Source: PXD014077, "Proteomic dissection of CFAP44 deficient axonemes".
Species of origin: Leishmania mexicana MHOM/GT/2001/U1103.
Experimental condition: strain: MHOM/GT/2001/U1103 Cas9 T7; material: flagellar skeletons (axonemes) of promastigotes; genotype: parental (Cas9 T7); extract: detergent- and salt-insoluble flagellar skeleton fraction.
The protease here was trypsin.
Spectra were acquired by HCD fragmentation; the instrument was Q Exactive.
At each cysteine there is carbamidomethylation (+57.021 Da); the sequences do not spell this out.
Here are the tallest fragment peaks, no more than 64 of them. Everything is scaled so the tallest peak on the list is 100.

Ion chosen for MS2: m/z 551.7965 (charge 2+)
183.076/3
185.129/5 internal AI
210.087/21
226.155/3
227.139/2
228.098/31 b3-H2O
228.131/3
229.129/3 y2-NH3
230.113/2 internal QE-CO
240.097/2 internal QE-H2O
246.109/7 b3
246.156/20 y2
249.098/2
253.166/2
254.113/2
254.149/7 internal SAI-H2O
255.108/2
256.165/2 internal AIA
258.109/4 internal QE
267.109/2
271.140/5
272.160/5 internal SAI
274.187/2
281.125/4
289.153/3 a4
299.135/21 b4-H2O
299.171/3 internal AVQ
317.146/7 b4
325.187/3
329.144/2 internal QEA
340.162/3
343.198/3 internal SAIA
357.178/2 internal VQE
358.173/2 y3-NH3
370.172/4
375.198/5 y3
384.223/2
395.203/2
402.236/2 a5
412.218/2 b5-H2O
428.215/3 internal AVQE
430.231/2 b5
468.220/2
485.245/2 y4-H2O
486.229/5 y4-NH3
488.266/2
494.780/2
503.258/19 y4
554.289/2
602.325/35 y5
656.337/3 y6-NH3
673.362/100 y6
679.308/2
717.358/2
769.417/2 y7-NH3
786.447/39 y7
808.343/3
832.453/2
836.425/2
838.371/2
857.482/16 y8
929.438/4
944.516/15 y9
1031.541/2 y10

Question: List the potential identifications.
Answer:
  ASSAIAVQEAR, probability 99%

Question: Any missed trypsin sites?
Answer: No.

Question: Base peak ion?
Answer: What appears at m/z 673.362 is y6, namely the last 6 residues (AVQEAR), charge 1+.